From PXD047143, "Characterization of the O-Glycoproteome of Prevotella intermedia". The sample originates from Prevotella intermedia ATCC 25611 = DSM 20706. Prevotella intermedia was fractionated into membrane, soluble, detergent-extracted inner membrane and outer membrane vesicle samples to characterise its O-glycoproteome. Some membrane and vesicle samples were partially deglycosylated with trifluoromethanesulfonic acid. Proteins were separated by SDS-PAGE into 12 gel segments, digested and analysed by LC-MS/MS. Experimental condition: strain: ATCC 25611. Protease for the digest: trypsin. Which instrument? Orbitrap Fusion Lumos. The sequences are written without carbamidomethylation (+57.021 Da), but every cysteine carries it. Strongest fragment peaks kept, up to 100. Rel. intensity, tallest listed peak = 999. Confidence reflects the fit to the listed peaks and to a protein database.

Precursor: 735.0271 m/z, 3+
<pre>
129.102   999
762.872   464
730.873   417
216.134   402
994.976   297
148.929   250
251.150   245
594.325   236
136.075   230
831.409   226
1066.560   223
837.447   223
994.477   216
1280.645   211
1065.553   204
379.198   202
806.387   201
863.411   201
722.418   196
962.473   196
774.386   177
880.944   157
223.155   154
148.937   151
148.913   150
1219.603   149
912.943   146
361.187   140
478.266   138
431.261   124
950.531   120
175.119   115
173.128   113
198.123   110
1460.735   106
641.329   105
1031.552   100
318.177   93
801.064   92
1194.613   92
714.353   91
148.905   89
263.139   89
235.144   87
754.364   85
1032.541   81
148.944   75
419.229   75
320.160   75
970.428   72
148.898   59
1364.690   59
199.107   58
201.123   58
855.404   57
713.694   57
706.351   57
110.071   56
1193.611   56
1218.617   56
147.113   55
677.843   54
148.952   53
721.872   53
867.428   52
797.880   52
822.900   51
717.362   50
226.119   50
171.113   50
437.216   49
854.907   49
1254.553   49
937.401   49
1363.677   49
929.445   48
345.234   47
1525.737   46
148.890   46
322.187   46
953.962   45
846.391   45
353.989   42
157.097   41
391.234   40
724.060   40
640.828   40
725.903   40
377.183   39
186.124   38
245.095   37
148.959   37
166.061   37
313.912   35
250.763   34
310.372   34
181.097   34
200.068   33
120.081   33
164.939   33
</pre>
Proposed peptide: SKYVNSPM(+15.99)SQDIDKYIE(+14.02)R, 75%; else SKYVNSP(+15.99)MSQDIDKYIE(+14.02)R, 10%
The site of the modification is ambiguous.
Measured neutral mass: 2202.059 Da
Fragment ions (first sequence):
175.119  y_1 +R
318.177  y_2 +E(+14.02)
431.261  y_3 +I
594.325  y_4 +Y
722.418  y_5 +K
837.447  y_6 +D
419.229  y_6 2+
950.531  y_7 +I
1065.553  y_8 +D
1193.611  y_9 +Q
1280.645  y_10 +S
640.828  y_10 2+
762.872  y_12 2+ +PM(+15.99)
806.387  y_13 2+ +S
863.411  y_14 2+ +N
912.943  y_15 2+ +V
994.477  y_16 2+ +Y
216.134  b_2 +SK
379.198  b_3 +Y
478.266  b_4 +V
1363.677  y_11-CH4SO
1460.735  y_12-CH4SO
730.873  y_12-CH4SO 2+
754.364  y_12-NH3 2+
774.386  y_13-CH4SO 2+
797.880  y_13-NH3 2+
831.409  y_14-CH4SO 2+
880.944  y_15-CH4SO 2+
962.473  y_16-CH4SO 2+
198.123  b_2-H2O
199.107  b_2-NH3
361.187  b_3-H2O
181.097  b_3-H2O 2+
713.694  p-CH4SO 3+
377.183  int(YVN)
391.234  int(KYV)
136.075  imm Y
994.976  y_16 2+ isotope
1066.560  y_8 isotope
1364.690  y_11-CH4SO isotope